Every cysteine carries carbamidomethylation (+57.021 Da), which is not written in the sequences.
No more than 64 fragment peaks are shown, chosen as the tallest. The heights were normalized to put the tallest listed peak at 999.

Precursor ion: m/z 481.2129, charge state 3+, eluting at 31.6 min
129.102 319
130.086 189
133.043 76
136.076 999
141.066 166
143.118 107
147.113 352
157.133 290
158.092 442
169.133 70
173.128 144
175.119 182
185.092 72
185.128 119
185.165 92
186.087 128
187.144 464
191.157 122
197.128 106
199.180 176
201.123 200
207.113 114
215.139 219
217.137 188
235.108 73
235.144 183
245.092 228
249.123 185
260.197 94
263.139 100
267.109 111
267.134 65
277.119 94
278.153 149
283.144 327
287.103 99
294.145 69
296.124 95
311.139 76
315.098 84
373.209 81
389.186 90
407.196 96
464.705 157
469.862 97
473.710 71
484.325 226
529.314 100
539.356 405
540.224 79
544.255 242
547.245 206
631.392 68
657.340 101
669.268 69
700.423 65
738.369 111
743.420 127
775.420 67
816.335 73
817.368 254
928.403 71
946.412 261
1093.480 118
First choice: NAYFECIHEMK
Probability: 99%
Other contenders: none
Chemical formula: C63H92N16O19S2
Cleavages seen: 9 of 10
Neutral mass: 1440.617 Da
Order not shown by the fragments: N1-A2
Explained peaks: y(1)-H2O = 129.102, y(1)-NH3 = 130.086, imm. C(cam) = 133.043, imm. Y = 136.076, y(1) = 147.113, a(2) = 158.092, b(2) = 186.087, y(2) = 278.153, y(3)-H2O = 389.186, y(3) = 407.196, y(7)-H2O²⁺ = 464.705, y(7)²⁺ = 473.710, internal-ECIH = 540.224, y(4) = 544.255, y(8)²⁺ = 547.245, y(5) = 657.340, y(6) = 817.368, y(7)-H2O = 928.403, y(7) = 946.412, y(8) = 1093.480

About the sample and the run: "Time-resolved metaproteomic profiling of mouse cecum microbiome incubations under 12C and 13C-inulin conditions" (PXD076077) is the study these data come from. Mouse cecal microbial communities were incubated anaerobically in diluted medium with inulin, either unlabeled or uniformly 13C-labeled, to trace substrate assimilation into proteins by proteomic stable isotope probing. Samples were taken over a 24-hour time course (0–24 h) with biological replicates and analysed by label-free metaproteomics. Peptides were generated by digestion with trypsin. Peptides were fragmented with HCD and the spectra were recorded on Orbitrap Fusion.